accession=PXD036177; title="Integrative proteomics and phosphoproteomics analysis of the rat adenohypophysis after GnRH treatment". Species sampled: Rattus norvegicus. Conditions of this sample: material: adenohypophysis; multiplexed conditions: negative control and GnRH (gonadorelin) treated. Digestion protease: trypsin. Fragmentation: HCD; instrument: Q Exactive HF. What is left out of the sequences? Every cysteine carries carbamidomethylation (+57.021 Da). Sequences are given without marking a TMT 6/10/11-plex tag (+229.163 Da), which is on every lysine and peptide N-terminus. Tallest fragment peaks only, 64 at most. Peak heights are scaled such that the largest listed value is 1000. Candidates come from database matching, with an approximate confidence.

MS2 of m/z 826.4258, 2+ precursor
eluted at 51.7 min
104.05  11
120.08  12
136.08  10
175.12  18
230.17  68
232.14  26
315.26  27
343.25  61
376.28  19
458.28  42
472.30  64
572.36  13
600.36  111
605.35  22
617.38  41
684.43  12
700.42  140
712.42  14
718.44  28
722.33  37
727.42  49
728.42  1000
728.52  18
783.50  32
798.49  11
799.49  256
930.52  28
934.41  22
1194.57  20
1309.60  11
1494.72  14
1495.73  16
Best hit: LDFLPDMMVEGR
Estimated confidence: near certain, 99%
PTMs: only the fixed ones | Molecular formula: C70[13C]4H119N16[15N]O21S2 | Theoretical neutral mass: 1650.8312 Da | Error: +3.5 ppm | Intensity explained: 25% | Bond coverage: 7 of 11 | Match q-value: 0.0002 | Protein: CUGBP, Elav-like family member 2 (Celf2, Z4YNP1) | Location: 7-18 | Species: Rattus norvegicus | Residues the ladder does not order: P5-D6, M7-E10
Fragment ions:
* 175.12 = y1
* 232.14 = y2
* 722.33 = y6
* 934.41 = y8
* 1194.57 = y10
* 1309.60 = y11
* 343.25 = b1
* 458.28 = b2
* 605.35 = b3
* 718.44 = b4
* 930.52 = b6
* 700.42 = b4-H2O
* 315.26 = a1
* 104.05 = immonium M
* 120.08 = immonium F
* 230.17 = cleaved tag